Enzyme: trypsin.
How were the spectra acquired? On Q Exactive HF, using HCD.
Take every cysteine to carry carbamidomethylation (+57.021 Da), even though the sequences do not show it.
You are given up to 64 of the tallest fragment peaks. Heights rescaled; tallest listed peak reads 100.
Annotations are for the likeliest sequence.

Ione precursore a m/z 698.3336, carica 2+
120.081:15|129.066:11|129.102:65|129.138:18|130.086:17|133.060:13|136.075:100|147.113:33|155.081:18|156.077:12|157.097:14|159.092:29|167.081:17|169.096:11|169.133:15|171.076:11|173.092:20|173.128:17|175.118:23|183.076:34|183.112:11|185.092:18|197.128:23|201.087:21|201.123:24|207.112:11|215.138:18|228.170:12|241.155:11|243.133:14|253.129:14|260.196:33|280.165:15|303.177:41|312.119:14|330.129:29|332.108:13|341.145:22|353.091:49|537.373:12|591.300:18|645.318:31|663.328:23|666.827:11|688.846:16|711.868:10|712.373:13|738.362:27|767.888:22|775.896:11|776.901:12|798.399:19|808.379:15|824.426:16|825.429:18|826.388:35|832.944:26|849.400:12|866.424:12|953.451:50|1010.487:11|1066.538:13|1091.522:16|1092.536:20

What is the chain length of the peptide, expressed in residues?
12 residues in total.

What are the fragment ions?
147.113 [y1 +K]; 260.196 [y2 +I]; 591.300 [y5 +SED]; 738.362 [y6 +F]; 866.424 [y7 +Q]; 953.451 [y8 +S]; 1066.538 [y9 +L]; 201.087 [b2 +EA]; 330.129 [b3 +E]; 129.102 [y1-H2O]; 130.086 [y1-NH3]; 849.400 [y7-NH3]; 183.076 [b2-H2O]; 312.119 [b3-H2O]; 173.092 [a2]; 332.108 [internal-SED]; 120.081 [Imm-F]

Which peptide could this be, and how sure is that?
EAELSQFSEDIK, probability 0.99

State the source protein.
Protein Niban 1 (NIBAN1, Q9BZQ8), residues 73 to 84.

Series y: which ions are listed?
y1, y2, y5, y6, y7, y8 and y9.

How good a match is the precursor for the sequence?
The calculated value is m/z 698.3355, and the resulting error is -2.8 ppm.